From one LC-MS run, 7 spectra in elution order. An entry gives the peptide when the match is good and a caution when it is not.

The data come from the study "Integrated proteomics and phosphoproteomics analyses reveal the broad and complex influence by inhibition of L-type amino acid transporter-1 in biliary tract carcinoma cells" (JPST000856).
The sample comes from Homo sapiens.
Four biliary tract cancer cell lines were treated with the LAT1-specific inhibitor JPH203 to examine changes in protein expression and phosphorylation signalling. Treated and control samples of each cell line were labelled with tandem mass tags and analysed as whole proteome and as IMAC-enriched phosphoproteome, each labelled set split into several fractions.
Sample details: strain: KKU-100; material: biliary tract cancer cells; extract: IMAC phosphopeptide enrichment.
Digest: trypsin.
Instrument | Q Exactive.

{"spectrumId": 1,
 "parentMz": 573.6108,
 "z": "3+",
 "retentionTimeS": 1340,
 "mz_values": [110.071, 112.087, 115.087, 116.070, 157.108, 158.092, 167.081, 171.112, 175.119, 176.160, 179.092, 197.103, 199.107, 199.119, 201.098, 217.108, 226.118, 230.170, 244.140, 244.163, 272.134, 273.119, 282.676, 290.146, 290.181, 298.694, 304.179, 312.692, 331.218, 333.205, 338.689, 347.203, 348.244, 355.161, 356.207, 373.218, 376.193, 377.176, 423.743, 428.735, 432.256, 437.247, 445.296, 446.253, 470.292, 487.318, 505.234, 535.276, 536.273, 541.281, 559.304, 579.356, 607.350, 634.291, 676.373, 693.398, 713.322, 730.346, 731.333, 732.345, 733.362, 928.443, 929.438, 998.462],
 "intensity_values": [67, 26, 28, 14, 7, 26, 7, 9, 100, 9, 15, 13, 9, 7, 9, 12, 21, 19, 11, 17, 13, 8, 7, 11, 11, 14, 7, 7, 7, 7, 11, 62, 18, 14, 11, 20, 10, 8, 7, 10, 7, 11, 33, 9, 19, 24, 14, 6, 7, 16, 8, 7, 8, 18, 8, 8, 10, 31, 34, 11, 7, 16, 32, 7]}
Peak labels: {"175.119": "y1 +R", "290.146": "y2 +N(+0.98)", "377.176": "y3 +S", "505.234": "y4 +Q", "730.346": "y6 +PQ", "331.218": "b1 +(+229.16)-T", "487.318": "b2 +R", "244.163": "b2^2+", "312.692": "b3^2+ +H", "356.207": "b4^2+ +S", "157.108": "y1-H2O", "158.092": "y1-NH3", "272.134": "y2-H2O", "273.119": "y2-NH3", "713.322": "y6-NH3", "470.292": "b2-NH3", "607.350": "b3-NH3", "304.179": "b3-NH3^2+", "693.398": "b4-H2O", "347.203": "b4-H2O^2+", "446.253": "b6-H3PO4^2+", "226.118": "PQ internal", "110.071": "Imm-H", "112.087": "Imm-R-NH3", "230.170": "whole tag"}
Leading candidate: (+229.16)-TRHSPT(+79.97)PQQSN(+0.98)R [tentative, 55%]

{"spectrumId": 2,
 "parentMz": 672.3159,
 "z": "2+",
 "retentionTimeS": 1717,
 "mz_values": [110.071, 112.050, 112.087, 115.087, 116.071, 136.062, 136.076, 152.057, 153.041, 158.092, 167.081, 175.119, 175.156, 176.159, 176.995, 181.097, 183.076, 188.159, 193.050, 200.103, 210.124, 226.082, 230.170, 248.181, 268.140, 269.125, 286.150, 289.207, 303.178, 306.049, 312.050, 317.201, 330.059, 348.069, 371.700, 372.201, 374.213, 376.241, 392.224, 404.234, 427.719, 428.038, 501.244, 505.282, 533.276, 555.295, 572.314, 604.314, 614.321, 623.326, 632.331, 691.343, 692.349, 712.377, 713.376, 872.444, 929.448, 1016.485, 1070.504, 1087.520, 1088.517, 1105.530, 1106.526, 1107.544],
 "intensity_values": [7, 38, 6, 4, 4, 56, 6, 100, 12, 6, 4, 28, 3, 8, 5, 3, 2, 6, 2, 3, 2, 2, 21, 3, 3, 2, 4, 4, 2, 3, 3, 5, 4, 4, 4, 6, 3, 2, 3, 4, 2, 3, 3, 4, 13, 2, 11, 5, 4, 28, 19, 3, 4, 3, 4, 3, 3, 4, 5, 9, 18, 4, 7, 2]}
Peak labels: {"175.119": "y1 +R", "303.178": "y2 +Q", "374.213": "y3 +A", "572.314": "y5 +PT", "317.201": "b1 +(+229.16)-S", "404.234": "b2 +S", "533.276": "b3 +E", "604.314": "b4 +A", "158.092": "y1-NH3", "286.150": "y2-NH3", "712.377": "y7-H3PO4", "289.207": "a1", "376.241": "a2", "505.282": "a3", "112.087": "Imm-R-NH3", "230.170": "whole tag", "713.376": "y7-H3PO4 iso1"}
Leading candidate: (+229.16)-SSEAS(+79.97)PTAQR with an M+1 precursor [fairly confident, 95%]
Explained intensity: 23%
Backbone bonds with an ion: 8 of 9
Source protein: BRCA1-associated protein (BRAP, Q7Z569)
Protein's organism: Homo sapiens

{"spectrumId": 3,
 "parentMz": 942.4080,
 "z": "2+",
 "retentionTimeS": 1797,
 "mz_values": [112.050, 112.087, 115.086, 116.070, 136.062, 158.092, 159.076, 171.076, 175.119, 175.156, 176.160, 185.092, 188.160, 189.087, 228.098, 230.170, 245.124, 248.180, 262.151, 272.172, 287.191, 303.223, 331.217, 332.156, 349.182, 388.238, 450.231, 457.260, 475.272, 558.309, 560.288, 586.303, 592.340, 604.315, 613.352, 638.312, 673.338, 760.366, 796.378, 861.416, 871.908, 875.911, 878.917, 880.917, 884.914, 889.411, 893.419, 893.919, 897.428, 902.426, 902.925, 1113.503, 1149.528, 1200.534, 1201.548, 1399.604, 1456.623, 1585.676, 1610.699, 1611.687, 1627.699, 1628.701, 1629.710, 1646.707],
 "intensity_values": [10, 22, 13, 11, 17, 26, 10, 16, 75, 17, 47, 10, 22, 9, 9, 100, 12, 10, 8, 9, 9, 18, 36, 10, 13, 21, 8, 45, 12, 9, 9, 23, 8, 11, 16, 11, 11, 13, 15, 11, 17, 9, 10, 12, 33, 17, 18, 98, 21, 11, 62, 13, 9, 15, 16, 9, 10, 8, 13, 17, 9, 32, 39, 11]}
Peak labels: {"175.119": "y1 +R", "262.151": "y2 +S", "349.182": "y3 +S", "450.231": "y4 +T", "638.312": "y6 +ST", "796.378": "y8 +GT", "897.428": "y9 +T", "331.217": "b1 +(+229.16)-T", "388.238": "b2 +G", "475.272": "b3 +S", "604.315": "b4 +E", "158.092": "y1-NH3", "245.124": "y2-NH3", "332.156": "y3-NH3", "457.260": "b3-H2O", "586.303": "b4-H2O", "673.338": "b5-H2O", "760.366": "b6-H3PO4", "889.411": "b7-H3PO4", "303.223": "a1", "893.419": "prec-H3PO4^2+", "112.087": "Imm-R-NH3", "230.170": "whole tag"}
Leading candidate: (+229.16)-TGSESS(+79.97)Q(+0.98)TGTSTTSSR [leaning, 80%]; (+229.16)-TGSES(+79.97)SQTGTSTTSSR with an M+1 precursor [doubtful, 5%]
Source protein: Eukaryotic translation initiation factor 4B (EIF4B, P23588)
Protein's organism: Homo sapiens

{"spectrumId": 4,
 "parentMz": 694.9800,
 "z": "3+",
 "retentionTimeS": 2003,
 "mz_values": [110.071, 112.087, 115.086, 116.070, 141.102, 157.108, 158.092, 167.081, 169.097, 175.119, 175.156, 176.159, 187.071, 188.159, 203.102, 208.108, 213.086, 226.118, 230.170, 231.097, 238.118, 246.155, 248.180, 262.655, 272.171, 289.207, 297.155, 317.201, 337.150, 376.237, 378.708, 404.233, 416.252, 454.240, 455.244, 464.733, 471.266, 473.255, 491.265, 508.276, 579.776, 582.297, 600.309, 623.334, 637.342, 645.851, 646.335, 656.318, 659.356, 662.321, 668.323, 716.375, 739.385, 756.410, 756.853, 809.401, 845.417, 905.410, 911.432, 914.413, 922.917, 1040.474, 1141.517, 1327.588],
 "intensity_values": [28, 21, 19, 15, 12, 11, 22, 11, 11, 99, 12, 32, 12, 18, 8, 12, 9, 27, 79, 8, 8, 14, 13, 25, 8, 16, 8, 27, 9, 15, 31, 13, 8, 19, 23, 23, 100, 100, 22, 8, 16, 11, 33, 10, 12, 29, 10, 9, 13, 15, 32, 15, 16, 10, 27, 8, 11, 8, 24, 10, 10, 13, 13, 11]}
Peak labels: {"175.119": "y1 +R", "246.155": "y2 +A", "471.266": "y4 +PQ", "600.309": "y5 +E", "756.410": "y6 +R", "378.708": "y6^2+", "464.733": "y8^2+ +GD", "579.776": "y10^2+ +TE", "756.853": "y14^2+", "317.201": "b1 +(+229.16)-S", "404.233": "b2 +S", "157.108": "y1-H2O", "158.092": "y1-NH3", "454.240": "y4-NH3", "582.297": "y5-H2O", "739.385": "y6-NH3", "911.432": "y8-NH3", "1040.474": "y9-NH3", "1141.517": "y10-NH3", "1327.588": "y12-NH3", "473.255": "b3-H3PO4", "289.207": "a1", "376.237": "a2", "662.321": "prec-H3PO4^3+", "141.102": "PA-CO internal", "169.097": "PA internal", "187.071": "GE internal", "203.102": "ET-CO internal", "213.086": "ET-H2O internal", "226.118": "PQ internal", "231.097": "ET internal", "297.155": "PQA internal", "112.087": "Imm-R-NH3", "230.170": "whole tag"}
Leading candidate: (+229.16)-SSS(+79.97)PAGETEGDREPQAR [leaning, 65%]; (+229.16)-SSSPAGET(+79.97)EGDREPQAR [doubtful, 35%]
Source protein: Death-inducer obliterator 1 (DIDO1, Q9BTC0)
Protein's organism: Homo sapiens

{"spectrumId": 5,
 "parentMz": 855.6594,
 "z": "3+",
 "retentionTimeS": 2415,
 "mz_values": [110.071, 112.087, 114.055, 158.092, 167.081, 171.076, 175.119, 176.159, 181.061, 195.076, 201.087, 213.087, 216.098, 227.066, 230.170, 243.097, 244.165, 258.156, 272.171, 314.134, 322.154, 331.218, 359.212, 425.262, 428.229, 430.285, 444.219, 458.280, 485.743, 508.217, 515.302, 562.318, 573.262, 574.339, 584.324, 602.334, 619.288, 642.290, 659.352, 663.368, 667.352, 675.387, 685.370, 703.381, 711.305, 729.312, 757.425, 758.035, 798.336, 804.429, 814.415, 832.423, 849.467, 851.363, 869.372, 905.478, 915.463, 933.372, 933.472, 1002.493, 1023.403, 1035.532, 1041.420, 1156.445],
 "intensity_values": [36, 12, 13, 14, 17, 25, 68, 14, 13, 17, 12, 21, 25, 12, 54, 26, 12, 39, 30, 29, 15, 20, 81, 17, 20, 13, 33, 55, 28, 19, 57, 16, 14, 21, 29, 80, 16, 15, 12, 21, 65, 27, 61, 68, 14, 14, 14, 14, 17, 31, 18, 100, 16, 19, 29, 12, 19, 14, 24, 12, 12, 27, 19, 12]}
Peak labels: {"175.119": "y1 +R", "322.154": "y2 +M(+15.99)", "508.217": "y4 +GE", "359.212": "b1 +(+229.16)-E", "458.280": "b2 +V", "515.302": "b3 +G", "602.334": "b4 +S", "703.381": "b5 +T", "832.423": "b6 +E", "933.472": "b7 +T", "158.092": "y1-NH3", "258.156": "y2-CH4SO", "444.219": "y4-CH4SO", "573.262": "y5-CH4SO", "584.324": "b4-H2O", "685.370": "b5-H2O", "814.415": "b6-H2O", "915.463": "b7-H2O", "1002.493": "b8-H2O", "331.218": "a1", "430.285": "a2", "574.339": "a4", "675.387": "a5", "804.429": "a6", "905.478": "a7", "216.098": "SQ internal", "112.087": "Imm-R-NH3", "230.170": "whole tag"}
Leading candidate: (+229.16)-EVGSTETSQDGDAS(+79.97)S(+79.97)SEGEM(+15.99)R with an M+1 precursor [doubtful, 30%]; (+229.16)-EVGSTETSQDGDAS(+79.97)SS(+79.97)EGEM(+15.99)R with an M+1 precursor [doubtful, 30%]; (+229.16)-EVGSTETSQDGDASS(+79.97)S(+79.97)EGEM(+15.99)R with an M+1 precursor [doubtful, 25%]
Source protein: PHD finger protein 23 (PHF23, Q9BUL5)
Protein's organism: Homo sapiens

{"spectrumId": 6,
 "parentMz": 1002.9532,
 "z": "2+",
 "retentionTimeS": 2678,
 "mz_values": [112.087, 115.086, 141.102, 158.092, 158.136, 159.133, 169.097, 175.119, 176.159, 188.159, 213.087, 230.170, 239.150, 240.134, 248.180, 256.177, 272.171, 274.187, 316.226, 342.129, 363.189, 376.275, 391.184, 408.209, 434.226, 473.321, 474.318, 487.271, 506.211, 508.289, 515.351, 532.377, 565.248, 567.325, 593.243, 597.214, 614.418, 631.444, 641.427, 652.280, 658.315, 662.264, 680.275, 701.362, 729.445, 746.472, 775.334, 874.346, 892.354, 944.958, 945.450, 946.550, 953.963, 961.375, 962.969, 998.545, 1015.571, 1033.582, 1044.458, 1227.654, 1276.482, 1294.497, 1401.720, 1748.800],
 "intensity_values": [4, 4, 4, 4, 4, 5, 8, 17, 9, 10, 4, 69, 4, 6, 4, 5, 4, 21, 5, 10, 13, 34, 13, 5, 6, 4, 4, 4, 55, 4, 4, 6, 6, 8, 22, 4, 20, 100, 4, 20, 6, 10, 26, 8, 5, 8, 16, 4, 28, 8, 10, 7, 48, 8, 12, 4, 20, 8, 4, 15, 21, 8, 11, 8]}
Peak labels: {"376.275": "y1 +K(+229.16)", "532.377": "y2 +R", "631.444": "y3 +V", "746.472": "y4 +D", "946.550": "y6 +AE", "515.351": "y2-NH3", "614.418": "y3-NH3", "729.445": "y4-NH3", "1015.571": "y7-H3PO4", "508.289": "y7-H3PO4^2+", "1227.654": "y9-H3PO4", "1401.720": "y11-H3PO4", "701.362": "y11-H3PO4^2+", "112.087": "Imm-R-NH3", "230.170": "whole tag"}
Leading candidate: (+229.16)-C(+57.02)DSSPDS(+79.97)AEDVRK(+229.16) with an M+1 precursor [fairly confident, 90%]
Explained intensity: 38%
Backbone bonds with an ion: 5 of 12

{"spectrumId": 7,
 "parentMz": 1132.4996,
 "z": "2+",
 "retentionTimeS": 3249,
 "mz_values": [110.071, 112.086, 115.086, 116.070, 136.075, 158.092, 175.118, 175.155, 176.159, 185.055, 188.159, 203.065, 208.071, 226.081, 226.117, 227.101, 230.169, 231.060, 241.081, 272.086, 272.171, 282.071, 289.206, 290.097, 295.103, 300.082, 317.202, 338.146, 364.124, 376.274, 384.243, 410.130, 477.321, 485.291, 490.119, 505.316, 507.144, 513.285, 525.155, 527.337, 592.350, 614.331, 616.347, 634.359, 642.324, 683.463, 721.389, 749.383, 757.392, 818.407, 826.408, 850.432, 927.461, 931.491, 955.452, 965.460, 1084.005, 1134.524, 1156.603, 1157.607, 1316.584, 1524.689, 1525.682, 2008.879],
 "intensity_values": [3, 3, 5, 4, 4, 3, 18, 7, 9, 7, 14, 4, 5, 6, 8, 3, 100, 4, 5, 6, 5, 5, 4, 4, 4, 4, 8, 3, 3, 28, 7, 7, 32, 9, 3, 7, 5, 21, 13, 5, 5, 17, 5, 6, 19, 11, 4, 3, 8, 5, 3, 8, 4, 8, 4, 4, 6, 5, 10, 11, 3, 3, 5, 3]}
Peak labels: {"376.274": "y1 +K(+229.16)", "477.321": "y2 +T", "592.350": "y3 +D", "721.389": "y4 +E", "850.432": "y5 +E", "965.460": "y6 +D", "384.243": "b2 +(+229.16)-PG", "513.285": "b3 +E", "642.324": "b4 +E", "826.408": "b6 +PS", "955.452": "b7 +E", "1524.689": "y11-H3PO4", "1316.584": "b10-H3PO4", "485.291": "a3", "614.331": "a4", "927.461": "a7", "136.075": "Imm-Y", "230.169": "whole tag", "1525.682": "y11-H3PO4 iso1"}
Leading candidate: (+229.16)-PGEEPSEYT(+79.97)DEEDTK(+229.16) [fairly confident, 95%]
Explained intensity: 50%
Backbone bonds with an ion: 11 of 14
Source protein: Membrane-associated progesterone receptor component 2 (PGRMC2, O15173)
Protein's organism: Homo sapiens